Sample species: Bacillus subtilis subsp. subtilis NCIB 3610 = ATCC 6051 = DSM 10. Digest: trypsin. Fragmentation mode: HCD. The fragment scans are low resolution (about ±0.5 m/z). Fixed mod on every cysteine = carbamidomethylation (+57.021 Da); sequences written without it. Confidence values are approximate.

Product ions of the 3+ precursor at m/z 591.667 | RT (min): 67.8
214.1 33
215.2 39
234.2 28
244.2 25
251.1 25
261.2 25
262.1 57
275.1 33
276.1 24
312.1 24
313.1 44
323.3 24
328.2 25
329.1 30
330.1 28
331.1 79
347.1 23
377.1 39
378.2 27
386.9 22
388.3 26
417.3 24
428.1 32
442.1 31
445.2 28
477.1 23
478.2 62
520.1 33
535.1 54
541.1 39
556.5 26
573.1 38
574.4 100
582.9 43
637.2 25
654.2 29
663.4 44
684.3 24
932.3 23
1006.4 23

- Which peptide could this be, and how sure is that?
  NVDVLLIDDIQFLAGK
Est. probability: 99%
Other possibilities: none in contention

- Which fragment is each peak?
  b2 at 214.1 | y3 at 275.1 | b3-17 at 312.1 | b3 at 329.1 | y4 at 388.3 | b4 at 428.1 | b8^2+ at 442.1 | y5 at 535.1 | b5 at 541.1 | b6-17 at 637.2 | b6 at 654.2 | y6 at 663.4 | b12-18^2+ at 684.3 | y9 at 1006.4

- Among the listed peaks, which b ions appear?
  b2, b3, b4, b5, b6 and b8.

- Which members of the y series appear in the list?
  y3, y4, y5, y6 and y9.

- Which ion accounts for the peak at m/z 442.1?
  Assignment for m/z 442.1: b8^2+, i.e. the first 8 residues (NVDVLLID), charge 2+.

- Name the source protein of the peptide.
  Chromosomal replication initiator protein DnaA (dnaA, P05648), residues 207 to 222.